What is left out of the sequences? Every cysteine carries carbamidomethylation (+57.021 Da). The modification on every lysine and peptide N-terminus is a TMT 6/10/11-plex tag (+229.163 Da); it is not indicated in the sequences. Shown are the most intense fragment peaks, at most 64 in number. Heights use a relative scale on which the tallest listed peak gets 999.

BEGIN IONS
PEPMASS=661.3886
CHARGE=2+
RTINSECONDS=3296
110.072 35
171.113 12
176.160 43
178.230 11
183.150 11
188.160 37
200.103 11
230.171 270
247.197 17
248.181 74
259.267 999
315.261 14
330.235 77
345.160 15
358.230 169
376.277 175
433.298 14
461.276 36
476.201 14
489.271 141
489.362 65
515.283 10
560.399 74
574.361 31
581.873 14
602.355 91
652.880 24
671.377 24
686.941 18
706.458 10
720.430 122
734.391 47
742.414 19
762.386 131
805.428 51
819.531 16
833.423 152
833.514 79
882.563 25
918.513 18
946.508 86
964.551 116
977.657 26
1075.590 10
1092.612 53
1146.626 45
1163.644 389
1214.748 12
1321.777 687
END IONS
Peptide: QMLCAIK (confidence 99%)
Theoretical neutral mass: 1320.7663 Da
Precursor error: -2.8 ppm
Intensity explained: 58%
Cleavages seen: 6 of 6
Source protein: Spore coat protein F-like protein YhcQ (yhcQ, P54601)
Organism: Bacillus subtilis
Observed mass: 1320.763 Da
Fragment matches:
intact tag	230.17
a1	330.24
int LCA	345.16
b1	358.23
y1	376.28
a2	461.28
int MLCA	476.20
b2	489.27
y2	489.36
y3	560.40
a3	574.36
b3	602.36
prec-NH3++	652.88
y4	720.43
a4	734.39
b4	762.39
a5	805.43
b5	833.42
y5	833.51
a6	918.51
b6	946.51
y6	964.55
prec	1321.78

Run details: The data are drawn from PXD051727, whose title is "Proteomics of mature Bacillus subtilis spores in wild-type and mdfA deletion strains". The sample under study is from Bacillus subtilis PY79. Experimental condition: strain: PY79; material: mature spores; extract: high pH reversed-phase peptide fraction; fraction: 7. The protease here was trypsin. For these measurements the instrument was Orbitrap Fusion.